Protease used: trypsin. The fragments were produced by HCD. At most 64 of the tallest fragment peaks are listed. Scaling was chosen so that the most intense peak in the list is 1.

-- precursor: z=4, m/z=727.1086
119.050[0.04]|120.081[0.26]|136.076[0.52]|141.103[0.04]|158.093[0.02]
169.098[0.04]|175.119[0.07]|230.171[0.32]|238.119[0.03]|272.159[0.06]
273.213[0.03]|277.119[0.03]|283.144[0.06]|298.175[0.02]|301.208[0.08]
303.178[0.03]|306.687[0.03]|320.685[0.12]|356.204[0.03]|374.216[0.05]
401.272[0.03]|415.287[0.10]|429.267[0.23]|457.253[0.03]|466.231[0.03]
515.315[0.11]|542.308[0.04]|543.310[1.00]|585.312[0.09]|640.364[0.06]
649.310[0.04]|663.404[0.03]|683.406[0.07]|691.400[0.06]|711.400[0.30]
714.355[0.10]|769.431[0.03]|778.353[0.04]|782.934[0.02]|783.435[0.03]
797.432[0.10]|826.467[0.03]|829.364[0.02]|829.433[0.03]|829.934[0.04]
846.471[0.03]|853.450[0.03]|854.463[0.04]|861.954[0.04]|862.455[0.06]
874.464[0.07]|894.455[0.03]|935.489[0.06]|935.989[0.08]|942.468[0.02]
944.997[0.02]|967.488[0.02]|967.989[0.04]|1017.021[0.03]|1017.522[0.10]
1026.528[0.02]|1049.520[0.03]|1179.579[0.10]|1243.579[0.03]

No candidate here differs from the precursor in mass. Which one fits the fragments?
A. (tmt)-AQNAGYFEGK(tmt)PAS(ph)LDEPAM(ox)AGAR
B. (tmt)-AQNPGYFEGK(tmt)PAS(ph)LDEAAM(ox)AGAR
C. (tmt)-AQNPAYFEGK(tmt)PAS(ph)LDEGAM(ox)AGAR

C
Matches among the b and y ions: 6 for A, 7 for B and 12 for C.

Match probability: 99%
Explained peaks:
120.081 → immonium F
136.076 → immonium Y
141.103 → int. PA-CO
158.093 → y1-NH3
169.098 → int. PA
175.119 → y1
230.171 → cleaved tag
273.213 → a1
277.119 → int. FE
301.208 → b1
303.178 → y3
356.204 → y4-H2O
374.216 → y4
401.272 → a2
415.287 → int. GK(tmt)
429.267 → b2
457.253 → y5-CH4SO
515.315 → a3
543.310 → b3
585.312 → y7-CH4SO
640.364 → b4
649.310 → y7
683.406 → a5
691.400 → int. FEGK(tmt)
711.400 → b5
714.355 → y8-CH4SO
778.353 → y8
782.934 → b10²⁺
783.435 → b10²⁺+i
829.433 → y15-H3PO4²⁺
829.934 → y15-H3PO4²⁺+i
846.471 → a6
874.464 → b6
942.468 → y10-CH4SO
967.488 → y17-H3PO4²⁺
967.989 → y17-H3PO4²⁺+i
1243.579 → y13-H3PO4